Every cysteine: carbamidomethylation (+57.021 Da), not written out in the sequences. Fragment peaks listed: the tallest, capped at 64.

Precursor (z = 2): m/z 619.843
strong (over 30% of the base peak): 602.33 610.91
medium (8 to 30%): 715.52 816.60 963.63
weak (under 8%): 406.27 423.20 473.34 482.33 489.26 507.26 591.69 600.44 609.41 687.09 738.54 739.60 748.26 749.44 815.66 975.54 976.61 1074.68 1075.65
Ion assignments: 473.34: y4; 602.33: y5 +E; 715.52: y6 +I; 816.60: y7 +T; 963.63: y8 +F; 482.33: y8^2; 423.20: b3 +QFF; 507.26: b4-17; 975.54: b8-18; 976.61: b8-17; 1075.65: b9-17; 610.91: precursor-18^2
Peptide call: QFFTIENLVK
Estimated confidence: high
Also possible: none
Mods: none | Matched intensity: 91% | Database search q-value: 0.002 | Source protein: GntR family regulatory protein (NWMN_1870, A0A0H3KHM2) | Protein positions: 113-122 | Observed mass: 1237.671 Da

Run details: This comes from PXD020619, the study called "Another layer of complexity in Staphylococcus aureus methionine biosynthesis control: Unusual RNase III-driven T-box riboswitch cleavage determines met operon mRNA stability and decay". Sample source (organism): Staphylococcus aureus subsp. aureus str. Newman. Conditions of this sample: strain: Newman; material: cells; medium: chemically defined medium without methionine; treatment: methionine addition after methionine deprivation; dose: 10 mM methionine. The sample was digested using trypsin. Fragment m/z values are accurate only to about 0.5.